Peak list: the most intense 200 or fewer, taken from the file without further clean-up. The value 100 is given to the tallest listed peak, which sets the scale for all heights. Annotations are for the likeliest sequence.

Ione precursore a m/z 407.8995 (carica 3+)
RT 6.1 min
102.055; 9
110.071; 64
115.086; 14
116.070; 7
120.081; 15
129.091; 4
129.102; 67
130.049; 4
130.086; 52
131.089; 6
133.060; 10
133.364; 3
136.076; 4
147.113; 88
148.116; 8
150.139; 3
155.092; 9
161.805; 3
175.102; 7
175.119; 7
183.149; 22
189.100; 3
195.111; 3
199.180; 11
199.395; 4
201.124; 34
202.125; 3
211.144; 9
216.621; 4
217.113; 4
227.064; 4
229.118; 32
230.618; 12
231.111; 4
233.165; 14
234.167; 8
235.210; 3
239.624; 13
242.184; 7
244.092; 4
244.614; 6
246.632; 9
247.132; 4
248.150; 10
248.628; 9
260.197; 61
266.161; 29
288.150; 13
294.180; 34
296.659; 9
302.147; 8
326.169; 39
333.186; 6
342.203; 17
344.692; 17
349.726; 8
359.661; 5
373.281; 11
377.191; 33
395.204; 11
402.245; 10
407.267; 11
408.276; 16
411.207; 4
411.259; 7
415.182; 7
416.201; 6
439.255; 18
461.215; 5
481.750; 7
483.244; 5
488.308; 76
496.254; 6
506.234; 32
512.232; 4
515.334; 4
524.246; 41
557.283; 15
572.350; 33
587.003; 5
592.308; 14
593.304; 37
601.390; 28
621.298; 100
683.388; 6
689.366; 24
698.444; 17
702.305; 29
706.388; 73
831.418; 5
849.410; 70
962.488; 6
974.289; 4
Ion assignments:
147.113  y1
260.197  y2
373.281  y3
488.308  y4
601.390  y5
698.444  y6
349.726  y6²⁺
266.161  b2
395.204  b3
524.246  b4
621.298  b5
849.410  b7
962.488  b8
481.750  b8²⁺
129.102  y1-H2O
130.086  y1-NH3
242.184  y2-H2O
248.150  b2-H2O
377.191  b3-H2O
189.100  b3-H2O²⁺
506.234  b4-H2O
302.147  b5-H2O²⁺
416.201  b7-H2O²⁺
496.254  a4
593.304  a5
183.149  int PI-CO
201.124  int ID-CO
211.144  int PI
229.118  int ID
326.169  int PID
342.203  int IDI
439.255  int PIDI
102.055  imm(E)
110.071  imm(H)
131.089  y1-NH3+i
148.116  y1+i
202.125  int ID-CO+i
Plausible peptides:
1) HKEEPIDIIK [99%]
Chemical formula: C55H92N14O17 | Share of listed intensity explained: 65% | Precursor neutral mass: 1220.677 Da

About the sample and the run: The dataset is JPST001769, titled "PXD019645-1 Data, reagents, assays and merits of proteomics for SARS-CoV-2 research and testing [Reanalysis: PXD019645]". Enzyme: trypsin. Instrument of acquisition: Orbitrap Fusion Lumos.